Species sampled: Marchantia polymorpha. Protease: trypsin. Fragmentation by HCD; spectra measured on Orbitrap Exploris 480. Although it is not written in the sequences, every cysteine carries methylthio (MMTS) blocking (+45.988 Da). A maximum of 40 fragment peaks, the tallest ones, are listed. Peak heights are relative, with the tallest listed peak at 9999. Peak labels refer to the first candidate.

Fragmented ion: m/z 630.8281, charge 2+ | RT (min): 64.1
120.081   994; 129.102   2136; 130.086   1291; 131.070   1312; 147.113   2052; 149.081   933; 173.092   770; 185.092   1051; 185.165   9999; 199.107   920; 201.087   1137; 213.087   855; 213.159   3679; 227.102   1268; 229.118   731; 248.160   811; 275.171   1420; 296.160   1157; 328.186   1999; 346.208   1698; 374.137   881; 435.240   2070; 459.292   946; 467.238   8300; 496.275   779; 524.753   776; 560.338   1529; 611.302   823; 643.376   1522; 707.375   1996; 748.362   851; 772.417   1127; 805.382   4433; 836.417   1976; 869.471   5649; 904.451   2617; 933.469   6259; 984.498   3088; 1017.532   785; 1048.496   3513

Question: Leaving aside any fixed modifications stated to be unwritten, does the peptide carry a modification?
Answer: Yes, the following: oxidation on M6.

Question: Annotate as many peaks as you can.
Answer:
129.102 → y1-H2O
130.086 → y1-NH3
147.113 → y1
185.092 → DP-CO internal
185.165 → a2
199.107 → PE-CO internal
213.087 → DP internal
213.159 → b2
227.102 → PE internal
229.118 → LD internal
275.171 → y3
328.186 → b3
346.208 → y4
374.137 → PEM(ox) internal
435.240 → y9-CH4SO^2+
459.292 → y5
467.238 → y9^2+
524.753 → y10^2+
560.338 → y6
643.376 → y7-CH4SO
707.375 → y7
772.417 → y8-CH4SO
836.417 → y8
869.471 → y9-CH4SO
933.469 → y9
984.498 → y10-CH4SO
1048.496 → y10

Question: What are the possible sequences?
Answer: VLDPEM(ox)TLAGAK 0.99

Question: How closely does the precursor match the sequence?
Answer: That is an error of -1.2 ppm, since the calculated m/z is 630.8288.

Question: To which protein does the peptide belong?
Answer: Ubiquitin-like domain-containing protein (AXG93_285s1340, A0A176VS16), residues 59 to 70.

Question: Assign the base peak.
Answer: The peak at m/z 185.165 is a2: the first 2 residues (VL), charge 1+, minus CO.

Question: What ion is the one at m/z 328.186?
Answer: The peak at m/z 328.186 belongs to b3, i.e. the first 3 residues (VLD), charge 1+.